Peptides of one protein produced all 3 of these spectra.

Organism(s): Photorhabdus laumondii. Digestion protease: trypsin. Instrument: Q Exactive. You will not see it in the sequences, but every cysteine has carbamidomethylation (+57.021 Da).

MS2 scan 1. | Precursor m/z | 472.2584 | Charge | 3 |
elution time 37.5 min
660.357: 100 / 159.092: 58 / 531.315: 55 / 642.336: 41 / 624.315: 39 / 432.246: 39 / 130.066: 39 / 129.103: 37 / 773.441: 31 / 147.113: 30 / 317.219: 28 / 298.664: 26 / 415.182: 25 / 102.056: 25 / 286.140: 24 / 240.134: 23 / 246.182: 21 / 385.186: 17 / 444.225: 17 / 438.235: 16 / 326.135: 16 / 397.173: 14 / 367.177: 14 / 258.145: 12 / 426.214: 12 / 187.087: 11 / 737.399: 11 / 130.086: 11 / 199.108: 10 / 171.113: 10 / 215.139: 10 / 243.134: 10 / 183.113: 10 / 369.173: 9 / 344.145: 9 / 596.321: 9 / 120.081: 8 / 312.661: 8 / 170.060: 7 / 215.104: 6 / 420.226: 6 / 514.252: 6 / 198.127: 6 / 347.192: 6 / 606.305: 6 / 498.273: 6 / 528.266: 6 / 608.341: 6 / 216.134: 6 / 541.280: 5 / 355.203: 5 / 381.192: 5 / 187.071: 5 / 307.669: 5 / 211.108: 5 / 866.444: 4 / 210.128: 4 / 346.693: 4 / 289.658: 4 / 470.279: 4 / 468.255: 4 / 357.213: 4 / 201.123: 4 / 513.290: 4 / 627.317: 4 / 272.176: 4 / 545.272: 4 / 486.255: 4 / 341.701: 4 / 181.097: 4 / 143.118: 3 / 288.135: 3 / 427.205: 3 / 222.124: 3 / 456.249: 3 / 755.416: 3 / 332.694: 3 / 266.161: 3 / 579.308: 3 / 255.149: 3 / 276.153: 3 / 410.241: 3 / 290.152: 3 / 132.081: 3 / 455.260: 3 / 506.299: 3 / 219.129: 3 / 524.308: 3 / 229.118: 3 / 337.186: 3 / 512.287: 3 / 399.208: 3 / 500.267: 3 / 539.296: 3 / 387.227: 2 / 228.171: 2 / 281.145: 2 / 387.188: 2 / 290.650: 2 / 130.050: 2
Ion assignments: 102.056 a1, 129.103 y1-H2O, 130.086 y1-NH3, 143.118 internal AV-CO, 147.113 y1, 159.092 imm(W), 171.113 internal AV, 181.097 internal PT-H2O, 187.071 internal DA, 199.108 internal PT, 201.123 internal EV-CO, 211.108 internal EV-H2O, 215.104 internal VD, 215.139 internal LE-CO, 228.171 y2-H2O, 229.118 internal EV, 240.134 b2-H2O, 243.134 internal LE, 246.182 y2, 258.145 b2, 266.161 y5^2+, 286.140 internal VDA, 288.135 internal TW, 312.661 b5-H2O^2+, 317.219 y3, 326.135 internal EVD-H2O, 337.186 b3-H2O, 344.145 internal EVD, 367.177 internal PTW-H2O, 385.186 internal PTW, 387.227 y7^2+, 415.182 internal EVDA, 432.246 y4, 438.235 b4-H2O, 456.249 b4, 498.273 internal PTWL, 513.290 internal KPTW, 531.315 y5, 624.315 b5-H2O, 627.317 internal PTWLE, 660.357 y6, 737.399 b6-H2O, 755.416 b6, 773.441 y7, 866.444 b7-H2O
Interpretation: EKPTWLEVDAVK
Conf.: very strong
Could also be: -

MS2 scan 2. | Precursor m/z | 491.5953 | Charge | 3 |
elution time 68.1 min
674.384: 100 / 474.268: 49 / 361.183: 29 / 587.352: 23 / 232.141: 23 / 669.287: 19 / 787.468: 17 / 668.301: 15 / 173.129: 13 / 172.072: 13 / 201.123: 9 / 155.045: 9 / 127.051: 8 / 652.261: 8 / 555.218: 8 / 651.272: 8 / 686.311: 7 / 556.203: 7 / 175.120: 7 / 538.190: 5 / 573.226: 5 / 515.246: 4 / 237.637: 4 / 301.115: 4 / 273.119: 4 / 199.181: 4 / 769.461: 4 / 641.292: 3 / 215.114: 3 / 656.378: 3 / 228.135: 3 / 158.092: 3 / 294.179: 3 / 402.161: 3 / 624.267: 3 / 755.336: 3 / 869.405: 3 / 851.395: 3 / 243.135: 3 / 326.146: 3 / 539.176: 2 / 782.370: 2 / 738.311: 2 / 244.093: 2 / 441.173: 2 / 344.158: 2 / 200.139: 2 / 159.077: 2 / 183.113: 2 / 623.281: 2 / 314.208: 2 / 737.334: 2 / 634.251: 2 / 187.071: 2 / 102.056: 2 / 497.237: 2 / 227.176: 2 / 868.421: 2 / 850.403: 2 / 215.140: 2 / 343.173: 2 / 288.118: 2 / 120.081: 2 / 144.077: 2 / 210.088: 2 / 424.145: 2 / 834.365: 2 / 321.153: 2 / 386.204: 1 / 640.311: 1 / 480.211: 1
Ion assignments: 102.056 imm(E), 144.077 a2, 155.045 b2-NH3, 158.092 y1-NH3, 159.077 internal TG, 172.072 b2, 173.129 internal LS-CO, 175.120 y1, 183.113 internal LS-H2O, 187.071 internal GE, 199.181 internal LL-CO, 200.139 internal NL-CO, 201.123 internal LS, 215.114 y2-NH3, 215.140 internal LE-CO, 227.176 internal LL, 228.135 internal NL, 232.141 y2, 237.637 y4^2+, 243.135 internal LE, 244.093 internal EN, 273.119 b3, 288.118 internal TGE, 294.179 y5^2+, 301.115 internal GEN, 314.208 internal LLS, 343.173 y3-H2O, 344.158 y3-NH3, 361.183 y3, 402.161 internal NTGE, 441.173 b5-H2O, 474.268 y4, 555.218 b6-H2O, 556.203 b6-NH3, 573.226 b6, 587.352 y5, 656.378 y6-H2O, 668.301 b7-H2O, 669.287 b7-NH3, 674.384 y6, 686.311 b7, 769.461 y7-H2O, 782.370 b8-NH3, 787.468 y7, 868.421 b9-H2O, 869.405 b9-NH3
Interpretation: GNTGENLLSLLEGR
Conf.: very strong
Could also be: -

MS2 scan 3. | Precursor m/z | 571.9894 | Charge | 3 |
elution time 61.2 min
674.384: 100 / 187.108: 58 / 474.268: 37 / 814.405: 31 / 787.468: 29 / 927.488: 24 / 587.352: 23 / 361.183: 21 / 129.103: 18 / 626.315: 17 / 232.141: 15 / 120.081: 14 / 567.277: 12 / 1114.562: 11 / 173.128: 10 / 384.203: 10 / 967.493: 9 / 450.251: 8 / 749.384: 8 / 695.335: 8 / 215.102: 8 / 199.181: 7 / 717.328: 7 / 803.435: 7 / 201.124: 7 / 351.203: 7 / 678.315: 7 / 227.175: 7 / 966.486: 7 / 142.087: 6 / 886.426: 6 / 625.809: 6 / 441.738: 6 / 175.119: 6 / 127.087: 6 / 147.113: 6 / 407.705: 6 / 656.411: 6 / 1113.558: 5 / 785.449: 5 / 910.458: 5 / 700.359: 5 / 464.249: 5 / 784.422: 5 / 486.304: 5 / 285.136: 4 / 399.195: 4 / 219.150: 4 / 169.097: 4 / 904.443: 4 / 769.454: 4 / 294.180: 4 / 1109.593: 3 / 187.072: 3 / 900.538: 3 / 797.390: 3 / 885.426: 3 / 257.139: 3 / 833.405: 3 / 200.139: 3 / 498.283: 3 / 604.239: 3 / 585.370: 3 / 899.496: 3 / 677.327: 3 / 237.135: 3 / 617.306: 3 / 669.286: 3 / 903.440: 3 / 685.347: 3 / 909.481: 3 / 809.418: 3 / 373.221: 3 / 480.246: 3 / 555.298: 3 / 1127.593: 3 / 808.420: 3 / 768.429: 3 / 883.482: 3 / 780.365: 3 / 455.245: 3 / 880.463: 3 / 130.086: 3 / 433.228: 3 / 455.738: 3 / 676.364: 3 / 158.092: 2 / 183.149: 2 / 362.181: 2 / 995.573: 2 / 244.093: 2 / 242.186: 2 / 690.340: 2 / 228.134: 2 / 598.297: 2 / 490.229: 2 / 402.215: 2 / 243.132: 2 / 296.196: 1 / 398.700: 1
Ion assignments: 158.092 y1-NH3, 173.128 internal LS-CO, 175.119 y1, 187.072 internal GE, 199.181 internal LL-CO, 200.139 internal NL-CO, 201.124 internal LS, 227.175 internal LL, 228.134 internal NL, 232.141 y2, 242.186 b2, 243.132 internal LE, 244.093 internal EN, 294.180 y5^2+, 361.183 y3, 362.181 y3 13C, 398.700 b8-H2O^2+, 399.195 b8-NH3^2+, 407.705 b8^2+, 455.245 b9-H2O^2+, 455.738 b9-NH3^2+, 464.249 b9^2+, 474.268 y4, 555.298 b11-H2O^2+, 587.352 y5, 674.384 y6, 700.359 b7, 769.454 y7-H2O, 787.468 y7, 814.405 b8, 899.496 a9, 909.481 b9-H2O, 910.458 b9-NH3, 927.488 b9, 1109.593 b11-H2O
Interpretation: LKGNTGENLLSLLEGR
Conf.: very strong
Could also be: -
Further peaks fit a co-eluting peptide: DVFVHFSAIQSEGFK (3+), giving 147.113 y1, 215.102 b2, 351.203 y3, 480.246 y4, 567.277 y5, 598.297 b5, 695.335 y6, 808.420 y7, 903.440 b8, 966.486 y9, 1113.558 y10

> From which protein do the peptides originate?
Small ribosomal subunit protein uS4 (rpsD, Q7MYH4).

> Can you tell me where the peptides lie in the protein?
LKGNTGENLLSLLEGR (82-97), GNTGENLLSLLEGR (84-97), EKPTWLEVDAVK (166-177).

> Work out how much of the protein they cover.
28 of its 206 residues (14%).